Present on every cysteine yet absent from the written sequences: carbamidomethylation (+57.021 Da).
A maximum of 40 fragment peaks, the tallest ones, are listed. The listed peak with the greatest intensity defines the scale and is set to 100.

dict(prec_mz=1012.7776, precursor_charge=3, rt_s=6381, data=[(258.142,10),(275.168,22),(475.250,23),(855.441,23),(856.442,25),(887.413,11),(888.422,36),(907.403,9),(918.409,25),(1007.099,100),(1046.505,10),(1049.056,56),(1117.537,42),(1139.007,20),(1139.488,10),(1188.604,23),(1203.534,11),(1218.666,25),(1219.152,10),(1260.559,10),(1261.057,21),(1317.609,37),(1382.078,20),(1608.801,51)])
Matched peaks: 275.168 y2 | 475.250 y4 | 918.409 y8 | 1046.505 y9 | 1117.537 y10 | 1188.604 y11 | 1317.609 y12 | 1139.007 y21^2 | 1260.559 y23^2 | 258.142 y2-17 | 907.403 y17-18^2 | 1007.099 p-17^3 | 1261.057 y23^2 M+1
Top hit: MGEAQDKMNEAAEENAEAAKDQAEAEQK
Estimated probability: 0.90
Mods: none | Formula: C120H194N36O52S2 | Calculated monoisotopic mass: 3035.3084 Da | Error: +0.8 ppm | Intensity explained: 56% | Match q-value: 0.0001 | Source protein: Lipoprotein (PP_5661, A0A140FWL3) | Protein's organism: Pseudomonas putida | Residues whose order the peaks leave open: M1-Q5, D6-K7, M8-A16, D21-E24, A25-E26, Q27-K28

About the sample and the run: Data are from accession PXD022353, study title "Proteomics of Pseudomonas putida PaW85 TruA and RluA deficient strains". The biological material was derived from Pseudomonas putida KT2440. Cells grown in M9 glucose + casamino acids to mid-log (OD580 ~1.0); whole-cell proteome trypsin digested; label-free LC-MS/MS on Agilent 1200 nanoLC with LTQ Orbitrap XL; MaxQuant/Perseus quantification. The sample: strain: PaW85 (KT2440 isogenic); material: whole cells; genotype: truA deletion; medium: M9 glucose + casamino acids; time: mid-log phase. Proteins were cut into peptides with trypsin. The instrument was LTQ Orbitrap XL.